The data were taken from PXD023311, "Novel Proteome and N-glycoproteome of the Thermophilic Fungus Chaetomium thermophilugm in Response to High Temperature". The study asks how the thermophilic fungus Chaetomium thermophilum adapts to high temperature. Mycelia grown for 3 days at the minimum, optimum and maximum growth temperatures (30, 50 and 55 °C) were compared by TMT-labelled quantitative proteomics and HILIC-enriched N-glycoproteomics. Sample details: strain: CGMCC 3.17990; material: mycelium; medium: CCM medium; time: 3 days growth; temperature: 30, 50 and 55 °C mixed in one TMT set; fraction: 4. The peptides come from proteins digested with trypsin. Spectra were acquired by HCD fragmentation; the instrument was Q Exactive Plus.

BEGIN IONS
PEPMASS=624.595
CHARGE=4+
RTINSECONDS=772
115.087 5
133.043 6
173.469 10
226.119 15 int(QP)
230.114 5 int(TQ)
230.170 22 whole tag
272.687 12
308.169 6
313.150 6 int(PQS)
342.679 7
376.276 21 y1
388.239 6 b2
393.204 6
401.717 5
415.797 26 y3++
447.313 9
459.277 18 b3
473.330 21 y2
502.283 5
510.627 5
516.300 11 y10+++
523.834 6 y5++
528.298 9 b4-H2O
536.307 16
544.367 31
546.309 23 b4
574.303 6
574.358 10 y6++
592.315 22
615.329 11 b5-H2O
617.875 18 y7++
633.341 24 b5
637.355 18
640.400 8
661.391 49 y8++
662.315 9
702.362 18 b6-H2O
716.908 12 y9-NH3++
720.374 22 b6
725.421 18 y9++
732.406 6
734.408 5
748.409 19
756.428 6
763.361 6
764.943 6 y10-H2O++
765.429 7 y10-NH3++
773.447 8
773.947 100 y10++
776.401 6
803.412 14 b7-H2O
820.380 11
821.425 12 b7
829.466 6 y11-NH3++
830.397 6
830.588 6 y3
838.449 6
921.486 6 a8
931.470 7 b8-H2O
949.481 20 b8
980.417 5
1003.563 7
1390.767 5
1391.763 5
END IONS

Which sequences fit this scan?
[+229.1629]-SAASSSTQPQSSTTDK[+229.1629]PK[+229.1629] (near certain)

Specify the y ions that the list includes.
y1, y2, y3, y5, y6, y7, y8, y9 and y10.